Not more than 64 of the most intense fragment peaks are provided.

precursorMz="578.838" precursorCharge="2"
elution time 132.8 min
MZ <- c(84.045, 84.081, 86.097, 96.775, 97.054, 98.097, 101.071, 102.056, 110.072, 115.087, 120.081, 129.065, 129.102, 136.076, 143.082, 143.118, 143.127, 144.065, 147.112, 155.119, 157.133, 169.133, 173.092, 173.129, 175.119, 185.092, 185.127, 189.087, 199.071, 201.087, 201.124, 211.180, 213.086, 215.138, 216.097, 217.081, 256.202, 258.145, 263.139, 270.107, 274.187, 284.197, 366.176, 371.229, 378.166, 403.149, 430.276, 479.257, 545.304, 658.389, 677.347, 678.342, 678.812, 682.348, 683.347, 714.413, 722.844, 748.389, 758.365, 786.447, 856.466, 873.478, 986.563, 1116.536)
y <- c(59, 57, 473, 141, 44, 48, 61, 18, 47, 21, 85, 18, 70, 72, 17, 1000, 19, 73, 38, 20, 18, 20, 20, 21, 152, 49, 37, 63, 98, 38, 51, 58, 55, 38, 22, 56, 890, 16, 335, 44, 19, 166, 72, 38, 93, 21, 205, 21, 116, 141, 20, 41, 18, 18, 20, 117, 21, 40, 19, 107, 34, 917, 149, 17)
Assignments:
m/z 175.119: y1
m/z 274.187: y2
m/z 430.276: y4
m/z 545.304: y5
m/z 658.389: y6
m/z 786.447: y7
m/z 873.478: y8
m/z 986.563: y9
m/z 284.197: b2
m/z 371.229: b3
m/z 143.118: a1
m/z 256.202: a2
m/z 173.129: internal-LS-CO
m/z 201.124: internal-LS
m/z 216.097: internal-SQ
m/z 84.045: immonium Q-NH3
m/z 86.097: immonium L/I
m/z 101.071: immonium Q
Leading candidate: (+57.02)-LLSQIDGVVR - very likely, 85%
Modified residues: carbamidomethylation on the N-terminus | Formula: C50H89N15O16 | Theoretical neutral mass: 1155.6612 Da | Matched intensity: 67% | Cleavages seen: 8 of 9 | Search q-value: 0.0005 | Residues whose order the peaks leave open: G7-V8

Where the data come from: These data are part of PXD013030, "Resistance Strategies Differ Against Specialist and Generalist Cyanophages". Experimental condition: organism: Synechococcus; treatment: cyanophage infection. Protein digestion was performed with trypsin. Acquisition details: instrument Q Exactive, fragmentation HCD.